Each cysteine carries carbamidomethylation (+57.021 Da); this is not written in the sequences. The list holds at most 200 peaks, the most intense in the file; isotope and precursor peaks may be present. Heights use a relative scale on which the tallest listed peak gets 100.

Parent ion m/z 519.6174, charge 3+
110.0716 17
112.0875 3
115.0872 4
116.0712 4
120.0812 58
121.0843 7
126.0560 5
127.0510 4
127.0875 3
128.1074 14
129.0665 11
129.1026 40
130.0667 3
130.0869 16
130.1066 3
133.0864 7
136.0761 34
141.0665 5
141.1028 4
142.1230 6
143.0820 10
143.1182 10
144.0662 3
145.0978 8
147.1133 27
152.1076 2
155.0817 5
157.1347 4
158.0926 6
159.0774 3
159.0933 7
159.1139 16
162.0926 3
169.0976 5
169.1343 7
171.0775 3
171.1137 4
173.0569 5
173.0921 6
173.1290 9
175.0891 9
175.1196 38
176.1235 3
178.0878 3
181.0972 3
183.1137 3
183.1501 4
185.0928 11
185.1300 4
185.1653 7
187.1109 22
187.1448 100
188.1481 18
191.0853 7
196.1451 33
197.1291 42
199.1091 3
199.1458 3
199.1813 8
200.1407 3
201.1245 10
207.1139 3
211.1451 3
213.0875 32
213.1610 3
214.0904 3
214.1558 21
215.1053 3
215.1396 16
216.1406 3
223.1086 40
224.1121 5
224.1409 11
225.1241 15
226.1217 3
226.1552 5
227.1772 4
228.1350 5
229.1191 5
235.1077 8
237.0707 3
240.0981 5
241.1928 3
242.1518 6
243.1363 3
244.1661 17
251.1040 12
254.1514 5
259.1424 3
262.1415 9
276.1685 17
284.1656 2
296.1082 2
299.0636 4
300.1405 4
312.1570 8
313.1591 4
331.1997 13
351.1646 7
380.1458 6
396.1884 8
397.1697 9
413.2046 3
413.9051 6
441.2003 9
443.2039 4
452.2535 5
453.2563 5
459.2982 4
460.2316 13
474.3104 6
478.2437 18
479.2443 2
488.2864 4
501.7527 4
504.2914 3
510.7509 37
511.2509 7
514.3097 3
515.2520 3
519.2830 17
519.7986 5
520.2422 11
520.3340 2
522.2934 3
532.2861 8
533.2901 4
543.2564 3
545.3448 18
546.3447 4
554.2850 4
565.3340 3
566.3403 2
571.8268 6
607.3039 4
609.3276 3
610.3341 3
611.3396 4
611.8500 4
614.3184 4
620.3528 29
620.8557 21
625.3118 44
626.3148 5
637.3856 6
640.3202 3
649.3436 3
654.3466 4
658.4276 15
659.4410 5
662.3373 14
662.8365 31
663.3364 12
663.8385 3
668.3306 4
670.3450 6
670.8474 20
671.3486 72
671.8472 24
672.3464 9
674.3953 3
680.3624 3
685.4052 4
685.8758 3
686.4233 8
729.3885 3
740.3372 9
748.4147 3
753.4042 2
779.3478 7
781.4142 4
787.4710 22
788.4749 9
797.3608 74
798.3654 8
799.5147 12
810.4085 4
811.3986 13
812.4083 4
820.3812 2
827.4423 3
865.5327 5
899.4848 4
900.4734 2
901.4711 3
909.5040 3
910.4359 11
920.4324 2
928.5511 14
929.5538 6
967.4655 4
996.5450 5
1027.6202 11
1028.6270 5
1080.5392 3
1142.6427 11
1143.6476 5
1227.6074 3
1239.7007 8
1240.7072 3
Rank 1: VSMPDVELNLKSPK (confidence 99%)
Molecular formula: C68H117N17O22S; Theoretical neutral mass: 1555.8280 Da; Error: +1.5 ppm; Matched intensity: 17%; From protein: Neuroblast differentiation-associated protein AHNAK (AHNAK, Q09666); Residues: 3415-3428; Taxon: Homo sapiens; Order not shown by the fragments: N9-L10
Matched peaks: 147.1133 y1, 244.1661 y2, 331.1997 y3, 459.2982 y4, 686.4233 y6, 799.5147 y7, 928.5511 y8, 1027.6202 y9, 514.3097 y9 2+, 1142.6427 y10, 571.8268 y10 2+, 1239.7007 y11, 620.3528 y11 2+, 413.9051 y11 3+, 685.8758 y12 2+, 729.3885 y13 2+, 187.1109 b2, 129.1026 y1-H2O, 130.0869 y1-NH3, 226.1552 y2-H2O, 169.0976 b2-H2O, 300.1405 b3-H2O, 740.3372 b7-H2O, 967.4655 b9-H2O, 1080.5392 b10-H2O, 159.1139 a2, 130.1066 y1-H2O iso1, 620.8557 y11 2+ iso1, 929.5538 y8 iso1, 1028.6270 y9 iso1, 1143.6476 y10 iso1, 1240.7072 y11 iso1

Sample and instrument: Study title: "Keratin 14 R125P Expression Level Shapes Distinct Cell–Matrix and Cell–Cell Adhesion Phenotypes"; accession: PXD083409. Taxonomy: Homo sapiens. Sample conditions: material: integrin adhesion complexes from keratinocytes; time: 72 h culture; extract: DTBP-crosslinked integrin adhesion complex isolation, in-gel trypsin digestion. Digestion: trypsin. Acquired on Q Exactive HF.